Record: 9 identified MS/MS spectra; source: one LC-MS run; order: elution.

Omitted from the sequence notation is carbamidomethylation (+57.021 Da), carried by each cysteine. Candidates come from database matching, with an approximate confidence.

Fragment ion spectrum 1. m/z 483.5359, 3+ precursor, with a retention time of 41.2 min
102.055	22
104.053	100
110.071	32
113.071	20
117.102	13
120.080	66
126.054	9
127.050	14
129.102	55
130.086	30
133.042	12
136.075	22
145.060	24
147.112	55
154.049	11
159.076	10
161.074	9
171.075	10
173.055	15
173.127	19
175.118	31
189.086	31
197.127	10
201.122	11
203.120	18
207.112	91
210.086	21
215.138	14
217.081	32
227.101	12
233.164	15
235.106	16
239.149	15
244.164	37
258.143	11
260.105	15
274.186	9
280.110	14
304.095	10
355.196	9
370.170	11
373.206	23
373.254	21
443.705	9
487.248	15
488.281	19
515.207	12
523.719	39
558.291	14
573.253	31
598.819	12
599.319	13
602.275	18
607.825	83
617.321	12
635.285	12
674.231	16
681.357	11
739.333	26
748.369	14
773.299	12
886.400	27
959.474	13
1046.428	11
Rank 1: DGMVCFHDNPEK
Match confidence: firm
Modifications: only the fixed ones; Molecular formula: C60H89N17O21S2; Error: -0.1 ppm; Bonds covered: 9 of 11; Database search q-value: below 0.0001; Organism: Sparus aurata
Fragment ions:
- 102.06: immonium E
- 104.05: immonium M
- 110.07: immonium H
- 120.08: immonium F
- 129.10: y(1)-H2O
- 130.09: y(1)-NH3
- 133.04: immonium C(cam)
- 145.06: a(2)
- 147.11: y(1)
- 173.06: b(2)
- 258.14: y(2)-H2O
- 304.10: b(3)
- 355.20: y(3)-H2O
- 370.17: y(6)^2
- 373.21: y(3)
- 443.71: y(7)^2
- 487.25: y(4)
- 515.21: y(8)-NH3^2
- 523.72: y(8)^2
- 573.25: y(9)^2
- 602.28: y(5)
- 739.33: y(6)
- 886.40: y(7)
- 1046.43: y(8)

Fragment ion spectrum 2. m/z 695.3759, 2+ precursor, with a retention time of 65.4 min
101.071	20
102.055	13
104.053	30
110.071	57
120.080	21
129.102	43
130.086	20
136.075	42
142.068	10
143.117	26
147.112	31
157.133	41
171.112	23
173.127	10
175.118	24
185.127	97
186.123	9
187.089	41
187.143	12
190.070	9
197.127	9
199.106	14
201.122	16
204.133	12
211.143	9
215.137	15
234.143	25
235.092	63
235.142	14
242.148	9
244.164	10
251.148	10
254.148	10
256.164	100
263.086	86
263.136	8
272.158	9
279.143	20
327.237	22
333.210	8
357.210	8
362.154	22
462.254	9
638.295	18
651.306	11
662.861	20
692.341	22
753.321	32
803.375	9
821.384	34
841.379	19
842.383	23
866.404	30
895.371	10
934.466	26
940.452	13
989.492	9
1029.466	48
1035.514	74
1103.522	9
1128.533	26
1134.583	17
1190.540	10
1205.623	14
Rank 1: LAAVTLETEEVSK
Match confidence: firm
Modifications: none; Molecular formula: C60H104N14O23; Error: -1.9 ppm; Bonds covered: 10 of 12; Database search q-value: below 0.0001; Organism: Sparus aurata
Fragment ions:
- 102.06: immonium E
- 129.10: y(1)-H2O
- 130.09: y(1)-NH3
- 147.11: y(1)
- 157.13: a(2)
- 185.13: b(2)
- 234.14: y(2)
- 242.15: internal-AAV
- 254.15: internal-AVT-H2O
- 256.16: b(3)
- 272.16: internal-AVT
- 333.21: y(3)
- 462.25: y(4)
- 692.34: y(6)
- 803.38: y(7)-H2O
- 821.38: y(7)
- 934.47: y(8)
- 1035.51: y(9)
- 1134.58: y(10)
- 1205.62: y(11)
Looks chimeric with: MMVYLDSSTESK/2 at m/z 695.81, with b(2) 263.09, b(3) 362.15, y(6) 638.30, b(6) 753.32, y(8) 866.40, y(9) 1029.47, y(10) 1128.53

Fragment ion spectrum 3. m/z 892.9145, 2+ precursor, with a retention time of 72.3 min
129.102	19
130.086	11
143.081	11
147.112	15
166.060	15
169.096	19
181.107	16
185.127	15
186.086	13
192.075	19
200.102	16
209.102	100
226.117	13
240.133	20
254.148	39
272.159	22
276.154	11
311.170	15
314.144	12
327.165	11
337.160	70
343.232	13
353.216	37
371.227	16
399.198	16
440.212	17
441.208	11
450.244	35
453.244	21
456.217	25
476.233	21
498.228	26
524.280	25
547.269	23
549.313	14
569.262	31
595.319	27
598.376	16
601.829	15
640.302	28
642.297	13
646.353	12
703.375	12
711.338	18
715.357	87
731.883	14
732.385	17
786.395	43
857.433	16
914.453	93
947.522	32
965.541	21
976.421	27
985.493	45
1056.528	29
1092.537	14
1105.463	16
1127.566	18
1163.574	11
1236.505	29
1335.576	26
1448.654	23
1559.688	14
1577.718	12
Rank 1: AHQLVMEGYNWGHDK
Match confidence: firm
Modifications: none; Molecular formula: C79H113N23O23S; Error: +2.5 ppm; Bonds covered: 10 of 14; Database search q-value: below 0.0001; Organism: Sparus aurata
Fragment ions:
- 129.10: y(1)-H2O
- 130.09: y(1)-NH3
- 147.11: y(1)
- 181.11: a(2)
- 209.10: b(2)
- 337.16: b(3)
- 399.20: y(3)
- 450.24: b(4)
- 456.22: y(4)
- 549.31: b(5)
- 642.30: y(5)
- 976.42: y(8)
- 1105.46: y(9)
- 1236.51: y(10)
- 1335.58: y(11)
- 1448.65: y(12)
- 1559.69: y(13)-NH3

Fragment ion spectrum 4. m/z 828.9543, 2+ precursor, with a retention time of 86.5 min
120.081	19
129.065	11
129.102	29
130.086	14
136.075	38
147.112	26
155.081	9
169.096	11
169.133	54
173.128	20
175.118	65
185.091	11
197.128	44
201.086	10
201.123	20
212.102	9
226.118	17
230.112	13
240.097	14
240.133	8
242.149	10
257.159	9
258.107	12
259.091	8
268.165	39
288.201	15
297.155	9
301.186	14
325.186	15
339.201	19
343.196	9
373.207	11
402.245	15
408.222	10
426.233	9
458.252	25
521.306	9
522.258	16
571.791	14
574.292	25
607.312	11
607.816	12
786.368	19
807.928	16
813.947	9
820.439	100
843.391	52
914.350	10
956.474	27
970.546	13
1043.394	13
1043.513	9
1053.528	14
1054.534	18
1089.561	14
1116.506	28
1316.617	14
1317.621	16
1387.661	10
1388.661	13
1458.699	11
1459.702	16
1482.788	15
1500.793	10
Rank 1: RALMQSPQMVAAVVR
Match confidence: good
Modifications: none; Molecular formula: C70H125N23O19S2; Error: -1.4 ppm; Bonds covered: 6 of 14; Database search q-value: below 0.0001; Organism: Sparus aurata
Fragment ions:
- 175.12: y(1)
- 242.15: internal-VAA
- 257.16: y(2)-NH3
- 522.26: b(9)^2
- 571.79: b(10)^2
- 607.31: b(11)^2
- 607.82: b(11)^2 M+1
- 820.44: prec-NH3^2
- 970.55: y(9)
- 1043.51: b(9)
- 1482.79: b(14)
- 1500.79: y(14)

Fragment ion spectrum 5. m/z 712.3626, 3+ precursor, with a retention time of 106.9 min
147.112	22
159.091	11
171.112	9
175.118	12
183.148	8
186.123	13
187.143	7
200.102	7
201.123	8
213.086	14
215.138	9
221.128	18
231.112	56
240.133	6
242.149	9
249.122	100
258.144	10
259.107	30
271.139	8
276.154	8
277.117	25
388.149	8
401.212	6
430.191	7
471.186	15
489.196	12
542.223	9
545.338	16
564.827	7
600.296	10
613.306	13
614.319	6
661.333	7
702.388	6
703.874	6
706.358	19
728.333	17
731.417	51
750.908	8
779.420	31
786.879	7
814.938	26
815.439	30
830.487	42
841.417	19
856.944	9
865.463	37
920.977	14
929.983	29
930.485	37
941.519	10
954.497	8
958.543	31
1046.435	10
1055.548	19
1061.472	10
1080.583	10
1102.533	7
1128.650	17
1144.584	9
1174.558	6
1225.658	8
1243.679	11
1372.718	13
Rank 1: EFETAGKEDGLQVWRIEK
Match confidence: firm
Modifications: none; Molecular formula: C95H147N25O31; Error: -1.6 ppm; Bonds covered: 14 of 17; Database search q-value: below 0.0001; Organism: Sparus aurata
Fragment ions:
- 147.11: y(1)
- 159.09: immonium W
- 171.11: internal-GL
- 186.12: internal-GK
- 242.15: internal-LQ
- 249.12: a(2)
- 258.14: y(2)-H2O
- 259.11: b(2)-H2O
- 276.15: y(2)
- 277.12: b(2)
- 388.15: b(3)-H2O
- 430.19: internal-GKED
- 489.20: b(4)-H2O
- 545.34: y(4)
- 564.83: y(9)^2
- 706.36: prec-H2O^3
- 731.42: y(5)
- 750.91: y(12)^2
- 779.42: y(13)^2
- 814.94: y(14)^2
- 815.44: y(14)^2 M+1
- 830.49: y(6)
- 856.94: y(15)-NH3^2
- 865.46: y(15)^2
- 920.98: y(16)-H2O^2
- 929.98: y(16)^2
- 930.49: y(16)^2 M+1
- 941.52: y(7)-NH3
- 958.54: y(7)
- 1046.44: b(10)-H2O
- 1128.65: y(9)
- 1225.66: y(10)-H2O
- 1243.68: y(10)
- 1372.72: y(11)

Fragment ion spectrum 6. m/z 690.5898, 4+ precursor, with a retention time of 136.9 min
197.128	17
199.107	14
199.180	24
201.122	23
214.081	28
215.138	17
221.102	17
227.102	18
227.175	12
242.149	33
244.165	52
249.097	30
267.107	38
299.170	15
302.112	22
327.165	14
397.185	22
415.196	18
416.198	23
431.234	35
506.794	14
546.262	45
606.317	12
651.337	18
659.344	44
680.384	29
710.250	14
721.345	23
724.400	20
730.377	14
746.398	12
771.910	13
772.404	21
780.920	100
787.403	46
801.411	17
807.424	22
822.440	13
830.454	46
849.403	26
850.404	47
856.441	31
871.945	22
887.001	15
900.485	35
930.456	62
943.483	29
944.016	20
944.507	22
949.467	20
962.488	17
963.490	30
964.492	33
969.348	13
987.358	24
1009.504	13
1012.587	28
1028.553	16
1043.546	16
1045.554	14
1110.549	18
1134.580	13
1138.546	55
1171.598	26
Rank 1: EHPECGYNLVNSPHLRPAWVLDR
Match confidence: good
Modifications: only the fixed ones; Molecular formula: C122H183N37O35S; Error: -3.5 ppm; Bonds covered: 7 of 22; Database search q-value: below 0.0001; Organism: Sparus aurata
Fragment ions:
- 249.10: b(2)-H2O
- 267.11: b(2)
- 680.38: y(11)^2
- 710.25: b(6)
- 771.91: y(13)-H2O^2
- 772.40: y(13)-NH3^2
- 780.92: y(13)^2
- 830.45: y(14)^2
- 887.00: y(15)^2
- 944.02: y(16)^2
- 969.35: b(8)-H2O
- 987.36: b(8)
- 1045.55: y(18)-NH3^2

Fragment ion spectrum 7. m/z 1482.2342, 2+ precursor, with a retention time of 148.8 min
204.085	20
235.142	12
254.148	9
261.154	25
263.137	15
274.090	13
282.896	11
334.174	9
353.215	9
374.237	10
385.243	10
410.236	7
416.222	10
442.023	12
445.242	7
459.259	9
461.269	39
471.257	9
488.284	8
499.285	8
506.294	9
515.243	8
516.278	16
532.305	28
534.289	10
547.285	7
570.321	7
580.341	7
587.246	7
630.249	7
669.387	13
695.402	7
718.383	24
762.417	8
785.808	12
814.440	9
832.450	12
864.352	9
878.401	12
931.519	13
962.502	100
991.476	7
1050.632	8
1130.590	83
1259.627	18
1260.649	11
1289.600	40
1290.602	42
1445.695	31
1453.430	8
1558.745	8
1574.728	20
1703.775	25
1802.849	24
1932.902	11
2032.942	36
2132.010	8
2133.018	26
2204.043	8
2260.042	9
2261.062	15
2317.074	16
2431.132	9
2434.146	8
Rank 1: YVASLLGGAVTEVEEGEEPAPFWASLGGK
Match confidence: firm
Modifications: none; Molecular formula: C135H203N31O44; Error: -2.1 ppm; Bonds covered: 19 of 28; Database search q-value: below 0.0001; Organism: Sparus aurata
Fragment ions:
- 235.14: a(2)
- 261.15: y(3)
- 263.14: b(2)
- 334.17: b(3)
- 374.24: y(4)
- 385.24: internal-ASLL
- 461.27: y(5)
- 506.29: a(5)
- 516.28: b(5)-H2O
- 532.31: y(6)
- 534.29: b(5)
- 718.38: y(7)
- 814.44: b(9)-H2O
- 832.45: b(9)
- 931.52: b(10)
- 962.50: y(9)
- 1130.59: y(11)
- 1259.63: y(12)
- 1445.70: y(14)
- 1574.73: y(15)
- 1703.78: y(16)
- 1802.85: y(17)
- 2032.94: y(19)
- 2132.01: y(20)
- 2260.04: y(22)
- 2261.06: y(22) M+1
- 2317.07: y(23)

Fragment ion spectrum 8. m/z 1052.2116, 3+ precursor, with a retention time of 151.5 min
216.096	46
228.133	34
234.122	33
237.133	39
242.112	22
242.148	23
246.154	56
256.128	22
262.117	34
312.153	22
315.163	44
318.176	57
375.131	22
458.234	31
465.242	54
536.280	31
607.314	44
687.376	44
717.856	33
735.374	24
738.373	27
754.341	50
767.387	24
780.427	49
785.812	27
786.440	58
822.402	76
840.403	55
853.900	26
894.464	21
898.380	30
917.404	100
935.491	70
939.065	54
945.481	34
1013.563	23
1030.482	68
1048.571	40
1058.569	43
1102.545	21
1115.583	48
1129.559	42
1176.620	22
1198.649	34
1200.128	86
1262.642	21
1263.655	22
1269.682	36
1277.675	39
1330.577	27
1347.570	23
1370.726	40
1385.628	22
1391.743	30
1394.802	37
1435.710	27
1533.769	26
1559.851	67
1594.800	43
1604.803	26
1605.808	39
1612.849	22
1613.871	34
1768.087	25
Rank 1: VHPLAGQGANLGFGDVACLTQLLSQAAFNGK
Match confidence: firm
Modifications: only the fixed ones; Molecular formula: C139H220N40O42S; Error: +3.2 ppm; Bonds covered: 18 of 30; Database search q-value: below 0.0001; Organism: Sparus aurata
Fragment ions:
- 237.13: b(2)
- 242.15: internal-LAG
- 262.12: internal-GFG
- 318.18: y(3)
- 465.24: y(4)
- 536.28: y(5)
- 607.31: y(6)
- 687.38: y(13)-NH3^2
- 717.86: b(15)^2
- 735.37: y(7)
- 767.39: b(16)^2
- 822.40: y(8)
- 935.49: y(9)
- 945.48: b(10)
- 1048.57: y(10)
- 1058.57: b(11)
- 1115.58: b(12)
- 1176.62: y(11)
- 1262.64: b(13)
- 1263.66: b(13) M+1
- 1277.68: y(12)
- 1533.77: b(16)
- 1604.80: b(17)
- 1605.81: b(17) M+1

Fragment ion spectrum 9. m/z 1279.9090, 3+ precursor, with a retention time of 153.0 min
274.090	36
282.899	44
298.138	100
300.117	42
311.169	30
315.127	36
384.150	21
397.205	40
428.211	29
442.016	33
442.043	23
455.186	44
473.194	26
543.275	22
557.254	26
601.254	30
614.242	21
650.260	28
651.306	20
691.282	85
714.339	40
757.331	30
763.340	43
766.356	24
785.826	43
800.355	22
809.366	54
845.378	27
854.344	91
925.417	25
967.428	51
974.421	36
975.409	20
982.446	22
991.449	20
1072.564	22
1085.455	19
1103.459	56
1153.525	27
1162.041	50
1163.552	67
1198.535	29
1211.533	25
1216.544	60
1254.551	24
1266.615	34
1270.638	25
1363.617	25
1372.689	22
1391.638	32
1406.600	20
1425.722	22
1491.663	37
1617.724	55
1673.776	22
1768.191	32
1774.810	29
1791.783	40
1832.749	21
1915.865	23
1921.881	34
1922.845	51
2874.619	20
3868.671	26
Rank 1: AGSAGEQLMEELFQGEGGMPEAVLGNEDVELGQESTE
Match confidence: good
Modifications: none; Molecular formula: C159H249N41O65S2; Error: +4.5 ppm; Bonds covered: 15 of 36; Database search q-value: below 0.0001; Organism: Sparus aurata
Fragment ions:
- 298.14: internal-PEA
- 315.13: internal-GEQ
- 397.21: internal-PEAV
- 428.21: internal-GEQL
- 455.19: b(6)-H2O
- 473.19: b(6)
- 601.25: b(7)
- 650.26: y(6)
- 714.34: b(8)
- 763.34: y(7)
- 845.38: b(9)
- 974.42: b(10)
- 991.45: y(9)
- 1085.46: b(11)-H2O
- 1103.46: b(11)
- 1198.54: b(12)-H2O
- 1216.54: b(12)
- 1363.62: b(13)
- 1406.60: y(13)
- 1491.66: b(14)
- 1791.78: b(18)
- 1915.87: y(18)
- 1922.85: b(19)

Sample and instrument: Sample source (organism): Sparus aurata. Proteins were proteolysed with trypsin. Instrument of acquisition: Q Exactive.